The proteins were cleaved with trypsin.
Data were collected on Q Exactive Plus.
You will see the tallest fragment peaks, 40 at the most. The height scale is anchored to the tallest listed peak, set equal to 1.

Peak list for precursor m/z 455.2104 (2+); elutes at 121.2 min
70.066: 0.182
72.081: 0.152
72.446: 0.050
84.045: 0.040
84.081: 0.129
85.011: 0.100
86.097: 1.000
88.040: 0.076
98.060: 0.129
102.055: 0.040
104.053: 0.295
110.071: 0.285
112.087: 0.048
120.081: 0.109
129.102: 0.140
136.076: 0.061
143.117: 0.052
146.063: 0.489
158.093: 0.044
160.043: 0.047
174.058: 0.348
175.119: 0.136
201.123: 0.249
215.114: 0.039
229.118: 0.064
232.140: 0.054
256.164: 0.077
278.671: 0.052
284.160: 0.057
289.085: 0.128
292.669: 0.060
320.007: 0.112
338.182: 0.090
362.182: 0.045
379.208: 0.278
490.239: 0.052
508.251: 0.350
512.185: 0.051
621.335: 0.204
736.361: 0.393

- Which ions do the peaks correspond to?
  {"86.097": "imm L/I", "146.063": "a(1)", "736.361": "y(6)", "508.251": "y(4)", "174.058": "b(1)", "104.053": "imm M", "379.208": "y(3)", "201.123": "int(DL-28)", "621.335": "y(5)", "175.119": "y(1)", "289.085": "b(2)", "120.081": "imm F", "88.040": "imm D", "229.118": "int(DL)", "232.140": "y(2)", "490.239": "y(4)-18", "112.087": "imm R-17", "362.182": "y(3)-17", "158.093": "y(1)-17", "84.045": "imm E-18", "102.055": "imm E", "215.114": "y(2)-17"}

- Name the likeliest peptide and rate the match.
  (+42.01)-MDLEFGR
How sure: 99%

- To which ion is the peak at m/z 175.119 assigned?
  m/z: 175.119 | Ion: y(1) | Description: the last residue (R), charge 1+